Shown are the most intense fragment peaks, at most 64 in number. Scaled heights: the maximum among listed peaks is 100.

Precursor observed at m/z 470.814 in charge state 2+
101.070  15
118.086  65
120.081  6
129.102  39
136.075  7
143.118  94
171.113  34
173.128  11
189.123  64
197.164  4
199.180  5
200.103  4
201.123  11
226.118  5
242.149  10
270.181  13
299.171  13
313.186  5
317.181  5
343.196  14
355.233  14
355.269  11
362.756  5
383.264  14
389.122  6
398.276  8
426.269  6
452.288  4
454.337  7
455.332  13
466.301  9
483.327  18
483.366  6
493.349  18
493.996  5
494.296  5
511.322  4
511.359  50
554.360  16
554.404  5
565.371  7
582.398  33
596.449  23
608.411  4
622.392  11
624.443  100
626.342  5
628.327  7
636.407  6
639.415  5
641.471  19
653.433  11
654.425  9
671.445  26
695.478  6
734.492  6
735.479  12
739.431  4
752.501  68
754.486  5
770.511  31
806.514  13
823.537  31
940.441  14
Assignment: GLVKLLQAV - 99%
Formula: C44H81N11O11; Theoretical neutral mass: 939.6117 Da; Intensity explained: 70%; Bond coverage: 7 of 8; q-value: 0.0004; Protein: Zinc finger and BTB domain-containing protein 40 (ZBTB40, Q9NUA8); Stretches of unproven order: G1-L2
What each peak is: 118.09 (y1); 189.12 (y2); 317.18 (y3); 671.45 (y6); 770.51 (y7); 171.11 (b2); 270.18 (b3); 398.28 (b4); 511.36 (b5); 624.44 (b6); 752.50 (b7); 823.54 (b8); 299.17 (y3-H2O); 493.35 (b5-H2O); 734.49 (b7-H2O); 735.48 (b7-NH3); 806.51 (b8-NH3); 143.12 (a2); 483.37 (a5); 596.45 (a6); 200.10 (QA internal); 242.15 (LQ internal); 313.19 (LQA internal); 355.23 (LLQ internal); 355.27 (KLL internal); 426.27 (LLQA internal); 454.34 (LVKL internal); 483.33 (KLLQ internal); 101.07 (immonium Q)

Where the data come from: Note that the peptides were measured with no protease digestion. Analysis was carried out on Orbitrap Fusion Lumos.